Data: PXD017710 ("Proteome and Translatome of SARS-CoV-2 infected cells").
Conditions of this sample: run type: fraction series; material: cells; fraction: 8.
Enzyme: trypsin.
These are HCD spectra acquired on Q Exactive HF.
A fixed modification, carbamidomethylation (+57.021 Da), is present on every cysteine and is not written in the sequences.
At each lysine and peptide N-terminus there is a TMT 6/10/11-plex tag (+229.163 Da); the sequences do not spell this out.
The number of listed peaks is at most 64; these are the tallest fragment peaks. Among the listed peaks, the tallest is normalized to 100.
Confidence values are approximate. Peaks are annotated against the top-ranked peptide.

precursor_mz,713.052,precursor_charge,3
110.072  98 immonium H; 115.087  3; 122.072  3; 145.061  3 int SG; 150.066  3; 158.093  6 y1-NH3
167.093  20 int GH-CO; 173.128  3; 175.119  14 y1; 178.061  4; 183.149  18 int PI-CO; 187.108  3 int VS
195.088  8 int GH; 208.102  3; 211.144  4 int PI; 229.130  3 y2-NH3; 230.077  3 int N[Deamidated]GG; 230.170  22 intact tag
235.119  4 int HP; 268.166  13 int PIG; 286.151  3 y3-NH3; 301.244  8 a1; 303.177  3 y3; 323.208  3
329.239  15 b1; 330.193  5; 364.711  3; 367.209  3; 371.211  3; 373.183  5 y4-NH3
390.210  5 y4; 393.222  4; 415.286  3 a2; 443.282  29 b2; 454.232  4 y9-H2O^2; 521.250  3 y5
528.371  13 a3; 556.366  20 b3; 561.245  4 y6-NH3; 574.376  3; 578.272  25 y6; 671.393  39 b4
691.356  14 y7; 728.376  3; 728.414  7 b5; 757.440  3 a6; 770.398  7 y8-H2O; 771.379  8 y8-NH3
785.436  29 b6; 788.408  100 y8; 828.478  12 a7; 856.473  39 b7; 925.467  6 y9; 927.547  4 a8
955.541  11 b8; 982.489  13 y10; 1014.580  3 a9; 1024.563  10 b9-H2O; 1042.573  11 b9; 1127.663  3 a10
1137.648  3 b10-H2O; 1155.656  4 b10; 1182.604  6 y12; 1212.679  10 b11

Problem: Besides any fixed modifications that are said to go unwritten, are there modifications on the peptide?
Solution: The answer is yes: deamidation on N4.

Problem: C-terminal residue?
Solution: R, that is, arginine.

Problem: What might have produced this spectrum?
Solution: VNIN[Deamidated]GGAVSLGHPIGMSGAR
Probability correct: 0.99

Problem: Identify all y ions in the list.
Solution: y1, y3, y4, y5, y6, y7, y8, y9, y10 and y12.